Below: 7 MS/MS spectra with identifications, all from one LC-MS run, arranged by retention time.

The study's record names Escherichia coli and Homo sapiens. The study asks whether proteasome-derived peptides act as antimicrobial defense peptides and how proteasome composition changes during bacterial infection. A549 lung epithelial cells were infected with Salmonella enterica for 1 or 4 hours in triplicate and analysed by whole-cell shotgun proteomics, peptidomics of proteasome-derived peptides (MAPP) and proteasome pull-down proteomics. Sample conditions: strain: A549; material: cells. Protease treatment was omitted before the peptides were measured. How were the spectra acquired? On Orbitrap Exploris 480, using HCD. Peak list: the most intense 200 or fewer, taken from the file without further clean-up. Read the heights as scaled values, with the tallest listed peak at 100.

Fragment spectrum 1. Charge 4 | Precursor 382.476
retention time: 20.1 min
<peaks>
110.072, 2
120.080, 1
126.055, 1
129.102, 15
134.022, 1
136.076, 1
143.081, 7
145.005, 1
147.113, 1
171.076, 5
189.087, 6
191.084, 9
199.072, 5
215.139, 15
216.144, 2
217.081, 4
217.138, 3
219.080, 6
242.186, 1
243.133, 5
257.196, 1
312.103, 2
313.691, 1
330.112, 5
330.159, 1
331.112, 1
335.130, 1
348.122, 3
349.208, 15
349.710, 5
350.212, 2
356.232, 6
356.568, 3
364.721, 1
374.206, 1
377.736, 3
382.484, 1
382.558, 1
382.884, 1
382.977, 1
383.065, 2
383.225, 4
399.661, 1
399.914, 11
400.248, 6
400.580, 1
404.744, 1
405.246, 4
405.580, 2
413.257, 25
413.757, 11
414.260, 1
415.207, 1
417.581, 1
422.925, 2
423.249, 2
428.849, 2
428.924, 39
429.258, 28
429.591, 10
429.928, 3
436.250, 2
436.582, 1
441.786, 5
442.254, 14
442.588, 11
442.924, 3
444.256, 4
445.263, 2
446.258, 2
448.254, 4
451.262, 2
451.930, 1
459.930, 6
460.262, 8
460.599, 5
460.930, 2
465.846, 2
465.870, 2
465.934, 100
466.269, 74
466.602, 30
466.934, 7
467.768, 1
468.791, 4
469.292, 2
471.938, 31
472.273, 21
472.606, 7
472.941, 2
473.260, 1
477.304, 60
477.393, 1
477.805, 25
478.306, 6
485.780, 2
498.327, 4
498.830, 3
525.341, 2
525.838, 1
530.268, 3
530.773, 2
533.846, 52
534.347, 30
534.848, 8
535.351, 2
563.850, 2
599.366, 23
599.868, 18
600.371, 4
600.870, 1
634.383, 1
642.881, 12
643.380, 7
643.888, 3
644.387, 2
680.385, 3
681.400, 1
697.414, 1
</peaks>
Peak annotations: 189.087 [internal ES-CO], 191.084 [internal SM-CO], 199.072 [internal ES-H2O], 215.139 [a2+], 216.144 [a2+ 13C], 217.081 [internal ES], 219.080 [internal SM], 242.186 [internal IK], 243.133 [b2+], 257.196 [internal KK], 330.112 [internal ESM-H2O], 331.112 [internal ESM-H2O 13C], 348.122 [internal ESM], 349.208 [y6++], 349.710 [y6++ 13C], 350.212 [y6++ 13C2], 356.232 [y9+++], 356.568 [y9+++ 13C], 399.914 [y10+++], 400.248 [y10+++ 13C], 400.580 [y10+++ 13C2], 404.744 [y7-NH3++], 413.257 [y7++], 413.757 [y7++ 13C], 414.260 [y7++ 13C2], 428.924 [y11+++], 429.258 [y11+++ 13C], 429.591 [y11+++ 13C2], 429.928 [y11+++ 13C3], 444.256 [y4+], 445.263 [y4+ 13C], 460.262 [internal SMIK], 468.791 [y8-NH3++], 469.292 [y8-NH3++ 13C], 471.938 [y12+++], 472.273 [y12+++ 13C], 472.606 [y12+++ 13C2], 472.941 [y12+++ 13C3], 477.304 [y8++], 477.805 [y8++ 13C], 478.306 [y8++ 13C2], 533.846 [y9++], 534.347 [y9++ 13C], 534.848 [y9++ 13C2], 535.351 [y9++ 13C3], 599.366 [y10++], 599.868 [y10++ 13C], 600.371 [y10++ 13C2], 600.870 [y10++ 13C3], 642.881 [y11++], 643.380 [y11++ 13C], 643.888 [y11++ 13C2], 644.387 [y11++ 13C3], 680.385 [y6-NH3+], 697.414 [y6+]
Best candidate: LESMIKKPRPTRA, 99%
Intensity explained: 61%
Taxon: Homo sapiens

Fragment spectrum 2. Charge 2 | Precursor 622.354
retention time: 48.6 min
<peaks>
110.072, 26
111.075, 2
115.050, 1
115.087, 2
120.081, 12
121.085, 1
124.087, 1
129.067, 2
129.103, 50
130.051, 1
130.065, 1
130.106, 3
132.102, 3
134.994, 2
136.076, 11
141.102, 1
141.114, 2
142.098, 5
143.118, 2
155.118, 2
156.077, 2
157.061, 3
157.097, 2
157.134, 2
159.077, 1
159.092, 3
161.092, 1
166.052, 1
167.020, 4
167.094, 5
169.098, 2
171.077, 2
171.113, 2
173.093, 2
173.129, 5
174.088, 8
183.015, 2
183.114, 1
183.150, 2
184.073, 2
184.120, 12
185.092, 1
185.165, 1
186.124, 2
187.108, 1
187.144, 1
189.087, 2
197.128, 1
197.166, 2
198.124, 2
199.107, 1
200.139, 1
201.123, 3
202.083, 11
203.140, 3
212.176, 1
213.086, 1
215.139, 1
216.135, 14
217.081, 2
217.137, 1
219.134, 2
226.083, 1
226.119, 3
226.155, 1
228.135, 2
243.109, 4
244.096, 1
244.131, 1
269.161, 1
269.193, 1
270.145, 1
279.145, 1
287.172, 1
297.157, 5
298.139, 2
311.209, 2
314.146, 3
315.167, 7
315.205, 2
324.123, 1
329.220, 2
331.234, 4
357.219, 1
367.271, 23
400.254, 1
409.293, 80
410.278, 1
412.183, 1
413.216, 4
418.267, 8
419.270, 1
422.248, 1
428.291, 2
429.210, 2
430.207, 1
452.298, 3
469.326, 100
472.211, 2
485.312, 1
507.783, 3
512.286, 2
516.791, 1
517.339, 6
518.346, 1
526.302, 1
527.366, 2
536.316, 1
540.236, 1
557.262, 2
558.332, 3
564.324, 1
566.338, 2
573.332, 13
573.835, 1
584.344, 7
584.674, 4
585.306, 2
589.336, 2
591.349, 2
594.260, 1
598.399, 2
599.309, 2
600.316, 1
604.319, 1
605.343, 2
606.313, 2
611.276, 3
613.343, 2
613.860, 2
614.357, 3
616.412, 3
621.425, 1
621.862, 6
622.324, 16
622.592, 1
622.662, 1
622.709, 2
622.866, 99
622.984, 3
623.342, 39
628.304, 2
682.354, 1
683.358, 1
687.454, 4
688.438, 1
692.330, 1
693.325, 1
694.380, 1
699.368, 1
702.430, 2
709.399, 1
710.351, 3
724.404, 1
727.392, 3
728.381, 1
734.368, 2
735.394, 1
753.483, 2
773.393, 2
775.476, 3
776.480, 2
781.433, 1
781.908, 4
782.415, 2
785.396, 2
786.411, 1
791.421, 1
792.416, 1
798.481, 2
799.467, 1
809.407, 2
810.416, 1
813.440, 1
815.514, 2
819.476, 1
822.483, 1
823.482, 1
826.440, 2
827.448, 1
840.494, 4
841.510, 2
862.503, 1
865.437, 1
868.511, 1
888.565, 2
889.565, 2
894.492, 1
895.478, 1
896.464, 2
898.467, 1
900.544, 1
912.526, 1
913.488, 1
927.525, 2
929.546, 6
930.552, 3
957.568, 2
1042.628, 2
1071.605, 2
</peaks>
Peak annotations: 174.088 [a2+], 184.073 [b2-H2O+], 202.083 [b2+], 203.140 [y2+], 287.172 [a3+], 297.157 [b3-H2O+], 298.139 [b3-NH3+], 315.167 [b3+], 331.234 [y3+], 400.254 [y4-H2O+], 412.183 [b4-NH3+], 418.267 [y4+], 419.270 [y4+ 13C], 429.210 [b4+], 512.286 [b10-H2O++], 517.339 [y5+], 518.346 [y5+ 13C], 540.236 [b5-NH3+], 557.262 [b5+], 598.399 [y6-H2O+], 611.276 [b6-NH3+], 613.343 [p-H2O++], 616.412 [y6+], 628.304 [b6+], 710.351 [b7-NH3+], 798.481 [y8-NH3+], 809.407 [b8-NH3+], 810.416 [b8-NH3+ 13C], 826.440 [b8+], 827.448 [b8+ 13C], 912.526 [y9-NH3+], 929.546 [y9+], 930.552 [y9+ 13C], 1042.628 [y10+]
Best candidate: NSLNQAVVSKLA, 99%
Intensity explained: 12%
Taxon: Homo sapiens

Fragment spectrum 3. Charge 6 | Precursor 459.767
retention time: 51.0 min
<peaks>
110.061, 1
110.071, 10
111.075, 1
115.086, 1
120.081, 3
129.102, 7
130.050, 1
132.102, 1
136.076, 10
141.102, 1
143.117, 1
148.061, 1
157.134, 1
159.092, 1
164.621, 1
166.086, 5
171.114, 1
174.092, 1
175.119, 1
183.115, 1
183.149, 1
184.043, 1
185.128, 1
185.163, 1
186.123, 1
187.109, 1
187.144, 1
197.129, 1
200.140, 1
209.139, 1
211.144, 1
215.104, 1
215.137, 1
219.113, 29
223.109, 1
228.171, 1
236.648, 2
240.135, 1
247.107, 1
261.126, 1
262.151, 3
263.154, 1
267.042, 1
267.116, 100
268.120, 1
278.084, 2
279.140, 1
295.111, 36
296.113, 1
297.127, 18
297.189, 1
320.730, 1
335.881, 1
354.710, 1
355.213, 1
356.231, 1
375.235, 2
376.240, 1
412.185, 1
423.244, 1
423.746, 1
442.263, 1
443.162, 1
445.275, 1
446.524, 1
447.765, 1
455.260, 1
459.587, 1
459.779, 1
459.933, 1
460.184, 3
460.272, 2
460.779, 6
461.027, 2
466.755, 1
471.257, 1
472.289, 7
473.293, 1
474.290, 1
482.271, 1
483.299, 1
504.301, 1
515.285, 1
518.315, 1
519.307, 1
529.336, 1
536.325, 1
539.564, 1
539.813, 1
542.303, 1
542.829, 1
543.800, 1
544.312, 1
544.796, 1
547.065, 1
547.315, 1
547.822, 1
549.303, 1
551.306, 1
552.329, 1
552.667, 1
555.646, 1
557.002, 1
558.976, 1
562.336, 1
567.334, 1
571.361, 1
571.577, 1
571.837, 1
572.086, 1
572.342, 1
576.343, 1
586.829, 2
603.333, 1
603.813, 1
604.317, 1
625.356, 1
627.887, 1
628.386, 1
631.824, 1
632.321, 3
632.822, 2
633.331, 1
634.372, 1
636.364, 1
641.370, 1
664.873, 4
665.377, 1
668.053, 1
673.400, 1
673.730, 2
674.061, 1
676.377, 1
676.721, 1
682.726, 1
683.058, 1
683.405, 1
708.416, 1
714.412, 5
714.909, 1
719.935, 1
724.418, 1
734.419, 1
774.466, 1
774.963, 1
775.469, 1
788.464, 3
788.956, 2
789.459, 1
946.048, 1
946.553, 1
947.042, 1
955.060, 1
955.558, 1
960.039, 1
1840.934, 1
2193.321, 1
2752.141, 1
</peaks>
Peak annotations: 110.071 [imm H], 111.075 [imm H 13C], 120.081 [b2-H2O++], 175.119 [y1+], 236.648 [y4++], 240.135 [b2-NH3+], 262.151 [y2+], 263.154 [y2+ 13C], 354.710 [y6++], 355.213 [y6++ 13C], 356.231 [b3+], 375.235 [y3+], 376.240 [y3+ 13C], 423.244 [y7++], 423.746 [y7++ 13C], 455.260 [y4-NH3+], 466.755 [y8++], 471.257 [b4+], 472.289 [y4+], 473.293 [y4+ 13C], 515.285 [y9++], 543.800 [y10++], 571.361 [y5+], 682.726 [b18+++], 683.058 [b18+++ 13C], 708.416 [y6+], 946.048 [b17-H2O++], 946.553 [b17-H2O++ 13C], 955.060 [b17++], 955.558 [b17++ 13C]
Best candidate: KQVDPSITRRIFILGPSHHVPLSR, 90%
Intensity explained: 13%
Taxon: Homo sapiens

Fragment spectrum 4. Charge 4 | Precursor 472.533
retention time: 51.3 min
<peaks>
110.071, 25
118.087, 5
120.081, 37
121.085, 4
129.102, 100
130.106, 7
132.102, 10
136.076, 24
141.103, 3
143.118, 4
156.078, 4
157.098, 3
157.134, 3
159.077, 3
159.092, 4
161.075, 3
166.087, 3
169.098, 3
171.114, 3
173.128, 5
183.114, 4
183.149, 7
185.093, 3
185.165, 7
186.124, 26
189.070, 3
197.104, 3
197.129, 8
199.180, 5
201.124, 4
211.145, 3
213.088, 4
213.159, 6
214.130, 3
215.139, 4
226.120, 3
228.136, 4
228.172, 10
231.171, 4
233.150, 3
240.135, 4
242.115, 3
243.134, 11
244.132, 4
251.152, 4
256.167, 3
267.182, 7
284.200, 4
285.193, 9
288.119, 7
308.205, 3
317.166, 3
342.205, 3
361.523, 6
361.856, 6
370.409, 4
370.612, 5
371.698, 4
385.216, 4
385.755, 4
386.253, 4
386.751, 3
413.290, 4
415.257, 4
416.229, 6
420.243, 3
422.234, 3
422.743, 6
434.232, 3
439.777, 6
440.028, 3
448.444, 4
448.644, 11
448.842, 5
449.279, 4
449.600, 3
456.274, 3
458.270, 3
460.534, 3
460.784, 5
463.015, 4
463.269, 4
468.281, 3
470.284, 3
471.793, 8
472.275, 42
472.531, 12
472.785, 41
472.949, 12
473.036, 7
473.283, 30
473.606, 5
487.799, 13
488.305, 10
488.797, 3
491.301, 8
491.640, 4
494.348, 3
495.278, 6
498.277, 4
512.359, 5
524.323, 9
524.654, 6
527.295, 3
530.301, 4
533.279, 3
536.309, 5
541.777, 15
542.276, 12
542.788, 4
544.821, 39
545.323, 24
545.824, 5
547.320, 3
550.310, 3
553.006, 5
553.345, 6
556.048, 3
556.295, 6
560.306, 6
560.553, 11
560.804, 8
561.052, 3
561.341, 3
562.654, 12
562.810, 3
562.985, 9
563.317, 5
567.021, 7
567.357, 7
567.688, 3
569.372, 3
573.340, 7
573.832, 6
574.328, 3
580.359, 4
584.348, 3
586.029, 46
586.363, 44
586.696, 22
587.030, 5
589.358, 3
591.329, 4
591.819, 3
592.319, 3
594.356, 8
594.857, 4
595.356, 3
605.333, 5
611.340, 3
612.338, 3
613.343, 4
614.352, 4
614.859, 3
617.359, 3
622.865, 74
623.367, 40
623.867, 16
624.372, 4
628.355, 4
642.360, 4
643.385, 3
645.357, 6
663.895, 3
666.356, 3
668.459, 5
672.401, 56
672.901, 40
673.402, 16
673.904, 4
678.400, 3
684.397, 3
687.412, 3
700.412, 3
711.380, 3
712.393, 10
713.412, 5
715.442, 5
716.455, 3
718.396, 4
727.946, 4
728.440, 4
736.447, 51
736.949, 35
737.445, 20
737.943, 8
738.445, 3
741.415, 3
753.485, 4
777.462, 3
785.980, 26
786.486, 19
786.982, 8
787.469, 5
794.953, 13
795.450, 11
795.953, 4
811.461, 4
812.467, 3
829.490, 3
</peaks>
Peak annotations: 118.087 [y1+], 120.081 [imm F], 121.085 [imm F 13C], 129.102 [internal VG-CO], 130.106 [internal VG-CO 13C], 143.118 [internal IG-CO], 157.098 [internal VG], 161.075 [a2+], 171.114 [internal IG], 186.124 [internal GK], 189.070 [b2+], 213.159 [y2-H2O+], 214.130 [internal GR], 215.139 [b6+++], 228.172 [internal KV], 231.171 [y2+], 256.167 [internal VGV], 285.193 [internal GKV], 317.166 [b3+], 385.755 [y7++], 386.253 [y7++ 13C], 386.751 [y7++ 13C2], 413.290 [internal GKVK], 416.229 [b4+], 439.777 [y17++++], 440.028 [y17++++ 13C], 468.281 [p-NH3++++], 472.531 [p++++], 487.799 [y9++], 488.305 [y9++ 13C], 491.301 [y14+++], 491.640 [y14+++ 13C], 524.323 [y15+++], 524.654 [y15+++ 13C], 536.309 [y10-NH3++], 544.821 [y10++], 545.323 [y10++ 13C], 545.824 [y10++ 13C2], 550.310 [b11-H2O++], 567.021 [y16+++], 567.357 [y16+++ 13C], 567.688 [y16+++ 13C2], 586.029 [y17+++], 586.363 [y17+++ 13C], 586.696 [y17+++ 13C2], 587.030 [y17+++ 13C3], 594.356 [y11++], 594.857 [y11++ 13C], 595.356 [y11++ 13C2], 622.865 [y12++], 623.367 [y12++ 13C], 623.867 [y12++ 13C2], 624.372 [y12++ 13C3], 672.401 [y13++], 672.901 [y13++ 13C], 673.402 [y13++ 13C2], 673.904 [y13++ 13C3], 700.412 [b7+], 713.412 [b14-H2O++], 736.447 [y14++], 736.949 [y14++ 13C], 737.445 [y14++ 13C2], 737.943 [y14++ 13C3], 777.462 [y15-NH3++], 785.980 [y15++], 786.486 [y15++ 13C], 786.982 [y15++ 13C2]
Best candidate: MGKVKVGVNGFGRIGRLV, 99%
Intensity explained: 56%
Taxon: Homo sapiens

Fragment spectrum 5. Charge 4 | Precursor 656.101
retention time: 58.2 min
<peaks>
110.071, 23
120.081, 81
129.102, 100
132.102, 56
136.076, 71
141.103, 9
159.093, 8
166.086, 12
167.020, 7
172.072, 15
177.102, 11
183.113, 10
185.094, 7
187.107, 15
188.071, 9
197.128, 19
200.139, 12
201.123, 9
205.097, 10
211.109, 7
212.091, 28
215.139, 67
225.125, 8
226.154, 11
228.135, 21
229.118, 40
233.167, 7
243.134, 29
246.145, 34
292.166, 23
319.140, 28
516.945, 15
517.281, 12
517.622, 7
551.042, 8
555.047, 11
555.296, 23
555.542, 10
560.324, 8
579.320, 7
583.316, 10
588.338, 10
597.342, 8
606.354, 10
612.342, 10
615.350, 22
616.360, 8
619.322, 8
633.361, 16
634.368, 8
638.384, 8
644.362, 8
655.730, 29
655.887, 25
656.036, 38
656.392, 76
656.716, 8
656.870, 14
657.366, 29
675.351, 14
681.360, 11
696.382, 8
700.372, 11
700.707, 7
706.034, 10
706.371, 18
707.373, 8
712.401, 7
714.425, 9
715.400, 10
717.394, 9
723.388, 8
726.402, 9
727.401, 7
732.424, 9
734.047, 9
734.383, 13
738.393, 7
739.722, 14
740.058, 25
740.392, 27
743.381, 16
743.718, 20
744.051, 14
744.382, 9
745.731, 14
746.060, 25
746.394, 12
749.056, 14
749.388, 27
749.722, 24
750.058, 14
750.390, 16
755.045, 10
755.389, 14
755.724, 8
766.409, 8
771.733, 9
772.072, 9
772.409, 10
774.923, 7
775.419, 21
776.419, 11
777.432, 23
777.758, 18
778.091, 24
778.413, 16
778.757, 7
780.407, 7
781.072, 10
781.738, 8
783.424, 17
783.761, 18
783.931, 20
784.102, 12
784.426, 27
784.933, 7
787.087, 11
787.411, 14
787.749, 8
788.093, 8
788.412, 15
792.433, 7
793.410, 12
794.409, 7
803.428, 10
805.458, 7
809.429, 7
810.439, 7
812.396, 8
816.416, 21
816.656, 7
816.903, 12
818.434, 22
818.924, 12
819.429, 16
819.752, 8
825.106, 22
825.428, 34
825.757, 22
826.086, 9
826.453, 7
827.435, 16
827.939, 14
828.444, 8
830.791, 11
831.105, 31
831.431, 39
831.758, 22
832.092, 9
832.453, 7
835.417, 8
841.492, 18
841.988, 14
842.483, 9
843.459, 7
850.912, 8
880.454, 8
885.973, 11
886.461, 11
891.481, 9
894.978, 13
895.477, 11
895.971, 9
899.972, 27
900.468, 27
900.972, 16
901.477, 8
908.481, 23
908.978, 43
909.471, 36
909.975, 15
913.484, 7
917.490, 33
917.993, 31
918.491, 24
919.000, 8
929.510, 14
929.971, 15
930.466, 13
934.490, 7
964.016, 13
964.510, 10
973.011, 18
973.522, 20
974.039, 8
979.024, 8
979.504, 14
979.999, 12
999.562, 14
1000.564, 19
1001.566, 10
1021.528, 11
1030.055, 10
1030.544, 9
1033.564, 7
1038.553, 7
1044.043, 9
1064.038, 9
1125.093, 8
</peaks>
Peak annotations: 110.071 [imm H], 120.081 [imm F], 132.102 [y1+], 136.076 [imm Y], 172.072 [internal NG], 177.102 [internal GF-CO], 205.097 [internal GF], 215.139 [a2+], 225.125 [b2-H2O+], 228.135 [y2-H2O+], 229.118 [y2-NH3+], 243.134 [b2+], 246.145 [y2+], 292.166 [internal YK], 319.140 [internal NGF], 615.350 [b5-H2O+], 616.360 [b5-H2O+ 13C], 633.361 [b5+], 634.368 [b5+ 13C], 706.034 [b18+++], 706.371 [y12++], 714.425 [b6-H2O+], 715.400 [b6-NH3+], 717.394 [b12-H2O++], 726.402 [b12++], 732.424 [b6+], 755.045 [b19+++], 774.923 [b13-H2O++], 775.419 [b13-NH3++], 783.931 [b13++], 784.426 [y13++], 784.933 [y13++ 13C], 805.458 [y7+], 818.434 [b14-H2O++], 818.924 [b14-NH3++], 819.429 [b14-NH3++ 13C], 827.435 [b14++], 827.939 [b14++ 13C], 828.444 [b14++ 13C2], 843.459 [b7-NH3+], 899.972 [b15-H2O++], 900.468 [b15-H2O++ 13C], 900.972 [b15-H2O++ 13C2], 901.477 [b15-H2O++ 13C3], 908.978 [b15++], 909.471 [b15++ 13C], 909.975 [b15++ 13C2], 964.016 [b16-H2O++], 964.510 [b16-H2O++ 13C], 973.011 [b16++], 973.522 [b16++ 13C], 1021.528 [b17-NH3++], 1030.055 [b17++]
Best candidate: ELYKVVQGHRQLDSYKNGFLNL, 99%
Intensity explained: 34%
Taxon: Homo sapiens

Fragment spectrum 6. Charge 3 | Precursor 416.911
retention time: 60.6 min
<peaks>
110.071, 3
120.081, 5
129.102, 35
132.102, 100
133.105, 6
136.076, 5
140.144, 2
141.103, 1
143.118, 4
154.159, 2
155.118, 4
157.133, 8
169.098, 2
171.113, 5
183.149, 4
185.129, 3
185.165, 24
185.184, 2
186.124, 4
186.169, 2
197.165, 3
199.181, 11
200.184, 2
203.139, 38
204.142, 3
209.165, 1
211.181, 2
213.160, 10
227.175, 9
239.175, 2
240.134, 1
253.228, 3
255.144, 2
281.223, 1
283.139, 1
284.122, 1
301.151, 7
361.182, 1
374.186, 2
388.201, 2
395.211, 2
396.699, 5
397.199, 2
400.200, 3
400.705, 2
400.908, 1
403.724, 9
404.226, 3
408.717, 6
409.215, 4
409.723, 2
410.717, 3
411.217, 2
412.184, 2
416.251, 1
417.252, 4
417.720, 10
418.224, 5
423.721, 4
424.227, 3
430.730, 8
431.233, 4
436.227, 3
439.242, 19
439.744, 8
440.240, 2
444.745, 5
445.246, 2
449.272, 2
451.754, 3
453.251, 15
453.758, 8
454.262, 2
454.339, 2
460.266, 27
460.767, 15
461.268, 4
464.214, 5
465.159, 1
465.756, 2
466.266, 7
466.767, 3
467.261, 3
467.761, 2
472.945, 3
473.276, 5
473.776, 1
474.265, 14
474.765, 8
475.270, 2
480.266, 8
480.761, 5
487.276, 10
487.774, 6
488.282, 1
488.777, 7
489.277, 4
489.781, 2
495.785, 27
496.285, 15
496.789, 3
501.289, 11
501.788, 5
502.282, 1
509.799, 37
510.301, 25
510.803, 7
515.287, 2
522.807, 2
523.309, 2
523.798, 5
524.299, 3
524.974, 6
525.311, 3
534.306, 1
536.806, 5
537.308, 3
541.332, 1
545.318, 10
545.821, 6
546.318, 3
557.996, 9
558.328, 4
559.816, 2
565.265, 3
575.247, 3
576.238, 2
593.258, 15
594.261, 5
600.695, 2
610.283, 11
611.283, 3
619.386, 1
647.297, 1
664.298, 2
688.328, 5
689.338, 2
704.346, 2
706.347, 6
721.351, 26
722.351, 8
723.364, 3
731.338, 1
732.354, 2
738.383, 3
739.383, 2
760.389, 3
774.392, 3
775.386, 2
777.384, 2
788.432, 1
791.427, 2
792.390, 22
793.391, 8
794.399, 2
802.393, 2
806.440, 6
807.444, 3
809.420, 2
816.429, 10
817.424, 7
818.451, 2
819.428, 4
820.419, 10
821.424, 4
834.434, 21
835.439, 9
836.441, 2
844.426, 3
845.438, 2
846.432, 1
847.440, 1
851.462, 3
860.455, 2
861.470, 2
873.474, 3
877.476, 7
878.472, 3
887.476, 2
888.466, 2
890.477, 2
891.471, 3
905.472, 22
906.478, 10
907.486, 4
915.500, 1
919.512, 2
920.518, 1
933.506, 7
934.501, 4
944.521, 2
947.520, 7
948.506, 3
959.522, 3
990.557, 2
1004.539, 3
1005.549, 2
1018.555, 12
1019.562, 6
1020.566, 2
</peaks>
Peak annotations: 132.102 [y1+], 133.105 [y1+ 13C], 136.076 [imm Y], 169.098 [b2-NH3+], 185.129 [y2-H2O+], 186.124 [b2+], 203.139 [y2+], 204.142 [y2+ 13C], 283.139 [b3-H2O+], 284.122 [b3-NH3+], 301.151 [b3+], 361.182 [b6++], 408.717 [b7-H2O++], 409.215 [b7-H2O++ 13C], 454.339 [internal KILV], 464.214 [b4+], 465.159 [internal GDYE], 474.265 [b8++], 474.765 [b8++ 13C], 475.270 [b8++ 13C2], 515.287 [b9-NH3++], 523.798 [b9++], 524.299 [b9++ 13C], 565.265 [a5+], 575.247 [b5-H2O+], 593.258 [b5+], 594.261 [b5+ 13C], 721.351 [b6+], 722.351 [b6+ 13C], 806.440 [a7+], 807.444 [a7+ 13C], 816.429 [b7-H2O+], 834.434 [b7+], 835.439 [b7+ 13C], 836.441 [b7+ 13C2], 947.520 [b8+]
Best candidate: KGDYEKILVAL, 99%
Intensity explained: 29%
Taxon: Homo sapiens

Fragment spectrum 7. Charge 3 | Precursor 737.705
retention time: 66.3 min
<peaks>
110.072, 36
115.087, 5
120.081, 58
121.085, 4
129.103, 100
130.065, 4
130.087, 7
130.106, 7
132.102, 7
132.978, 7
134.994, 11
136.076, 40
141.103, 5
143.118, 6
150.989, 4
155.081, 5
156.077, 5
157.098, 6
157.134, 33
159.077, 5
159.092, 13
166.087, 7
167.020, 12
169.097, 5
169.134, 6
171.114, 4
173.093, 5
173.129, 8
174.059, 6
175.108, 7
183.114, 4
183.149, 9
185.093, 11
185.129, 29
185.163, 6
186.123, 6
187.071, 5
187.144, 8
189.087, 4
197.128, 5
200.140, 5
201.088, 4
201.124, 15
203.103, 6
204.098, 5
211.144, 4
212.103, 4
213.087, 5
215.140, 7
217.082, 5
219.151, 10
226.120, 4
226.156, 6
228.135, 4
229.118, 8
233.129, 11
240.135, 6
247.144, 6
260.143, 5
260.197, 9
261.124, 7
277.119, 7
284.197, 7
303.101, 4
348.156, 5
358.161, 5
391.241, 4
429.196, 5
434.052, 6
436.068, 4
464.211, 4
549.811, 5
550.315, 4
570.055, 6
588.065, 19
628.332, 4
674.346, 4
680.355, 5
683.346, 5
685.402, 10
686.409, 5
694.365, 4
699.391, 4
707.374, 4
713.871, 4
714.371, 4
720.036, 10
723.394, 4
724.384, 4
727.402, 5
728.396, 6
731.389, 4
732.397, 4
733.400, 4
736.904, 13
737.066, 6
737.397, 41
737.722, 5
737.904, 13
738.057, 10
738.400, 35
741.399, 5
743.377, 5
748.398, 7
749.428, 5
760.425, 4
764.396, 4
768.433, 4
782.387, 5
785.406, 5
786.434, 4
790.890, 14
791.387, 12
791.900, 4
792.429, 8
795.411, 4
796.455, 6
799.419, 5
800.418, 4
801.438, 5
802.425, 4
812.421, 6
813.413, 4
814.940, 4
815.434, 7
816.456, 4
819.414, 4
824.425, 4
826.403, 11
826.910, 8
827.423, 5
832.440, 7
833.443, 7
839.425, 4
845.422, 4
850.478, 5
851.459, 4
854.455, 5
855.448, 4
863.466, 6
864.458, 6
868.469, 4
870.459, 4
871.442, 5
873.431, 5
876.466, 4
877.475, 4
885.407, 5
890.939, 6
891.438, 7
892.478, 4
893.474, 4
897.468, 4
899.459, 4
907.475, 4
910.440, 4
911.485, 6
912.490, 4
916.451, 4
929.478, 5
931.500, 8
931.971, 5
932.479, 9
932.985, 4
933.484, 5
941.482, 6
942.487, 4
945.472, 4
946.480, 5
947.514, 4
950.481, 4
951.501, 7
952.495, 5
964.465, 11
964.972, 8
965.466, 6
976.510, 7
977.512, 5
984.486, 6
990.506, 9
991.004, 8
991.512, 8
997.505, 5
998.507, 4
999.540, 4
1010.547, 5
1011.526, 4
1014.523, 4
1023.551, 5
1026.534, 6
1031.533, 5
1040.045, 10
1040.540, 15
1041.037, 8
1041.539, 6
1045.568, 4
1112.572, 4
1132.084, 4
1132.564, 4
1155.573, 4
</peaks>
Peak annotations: 120.081 [imm F], 121.085 [imm F 13C], 132.102 [y1+], 136.076 [imm Y], 157.134 [a2+], 185.129 [b2+], 260.197 [y2+], 284.197 [b3+], 348.156 [internal FEA], 391.241 [y3+], 683.346 [y5+], 707.374 [b13++], 728.396 [b7+], 782.387 [y13-NH3++], 790.890 [y13++], 791.387 [y13++ 13C], 824.425 [b8-H2O+], 826.403 [y14++], 826.910 [y14++ 13C], 885.407 [y7+], 890.939 [y15++], 891.438 [y15++ 13C], 964.465 [y16++], 964.972 [y16++ 13C], 965.466 [y16++ 13C2], 984.486 [y8+], 1112.572 [y9+]
Best candidate: ALVFEAPNQEKVSDYEMKL, 99%
Intensity explained: 21%
Taxon: Homo sapiens